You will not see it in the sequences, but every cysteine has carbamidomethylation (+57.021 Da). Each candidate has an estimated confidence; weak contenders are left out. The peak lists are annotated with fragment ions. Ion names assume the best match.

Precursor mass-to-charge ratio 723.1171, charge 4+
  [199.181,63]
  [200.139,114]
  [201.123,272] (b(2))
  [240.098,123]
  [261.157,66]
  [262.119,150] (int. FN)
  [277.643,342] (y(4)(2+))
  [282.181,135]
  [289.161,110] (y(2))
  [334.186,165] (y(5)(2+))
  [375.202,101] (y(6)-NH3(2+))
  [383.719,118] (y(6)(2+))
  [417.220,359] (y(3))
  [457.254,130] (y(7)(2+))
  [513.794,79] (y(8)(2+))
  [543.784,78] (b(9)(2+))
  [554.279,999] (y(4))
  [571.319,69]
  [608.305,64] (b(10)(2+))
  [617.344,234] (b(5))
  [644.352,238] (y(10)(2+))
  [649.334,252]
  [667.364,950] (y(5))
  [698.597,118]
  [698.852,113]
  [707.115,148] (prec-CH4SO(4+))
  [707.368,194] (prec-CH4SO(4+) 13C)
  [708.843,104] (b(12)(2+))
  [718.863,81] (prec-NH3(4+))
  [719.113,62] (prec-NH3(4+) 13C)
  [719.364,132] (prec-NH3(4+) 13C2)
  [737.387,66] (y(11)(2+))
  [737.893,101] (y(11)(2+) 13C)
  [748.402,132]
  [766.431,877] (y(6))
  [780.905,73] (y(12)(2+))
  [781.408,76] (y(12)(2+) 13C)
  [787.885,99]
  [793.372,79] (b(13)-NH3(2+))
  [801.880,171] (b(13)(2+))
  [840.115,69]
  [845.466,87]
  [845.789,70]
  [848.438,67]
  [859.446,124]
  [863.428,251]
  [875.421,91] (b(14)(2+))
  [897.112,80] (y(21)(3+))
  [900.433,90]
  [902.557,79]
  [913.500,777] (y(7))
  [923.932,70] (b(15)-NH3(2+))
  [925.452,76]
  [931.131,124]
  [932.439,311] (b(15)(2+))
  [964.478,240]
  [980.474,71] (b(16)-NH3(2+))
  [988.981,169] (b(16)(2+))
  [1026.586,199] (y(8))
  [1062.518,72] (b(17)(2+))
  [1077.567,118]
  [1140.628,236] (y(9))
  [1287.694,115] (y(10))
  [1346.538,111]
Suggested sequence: VTM[+15.9949]LRPKEDENSWFNLFVIHQNR
Reliability: very strong
Molecular formula: C129H197N37O37S
Calculated monoisotopic mass: 2888.4392 Da
Mass error: +0.0 ppm
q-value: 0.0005
Source protein: Double-strand break repair protein MRE11 (MRE11, P49959)
Neutral mass: 2888.439 Da
Stretches of unproven order: V1-T2, M3-R5, P6-D9, N22-R23

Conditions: The biological material was derived from Homo sapiens. MRN (Expi293F) with 80 bp dsDNA, ATP and ATM crosslinked with BS3, SDS-PAGE, in-gel trypsin digestion, C18 StageTips; EASY-nLC 1200 55 cm C18 column, Orbitrap Exploris 480 DDA top10, stepped HCD; xiSEARCH crosslink search. Recorded for this sample: material: purified recombinant MRN complex with ATM and DNA; strain: Expi293F (expression host); treatment: BS3 crosslinking with 80 bp dsDNA, ATP and ATM; extract: in-gel trypsin digest. The proteins had been digested by trypsin. Which instrument? Orbitrap Exploris 480. These are deconvoluted peaks, so an ion of higher charge, the precursor included, can appear at its 1+ m/z.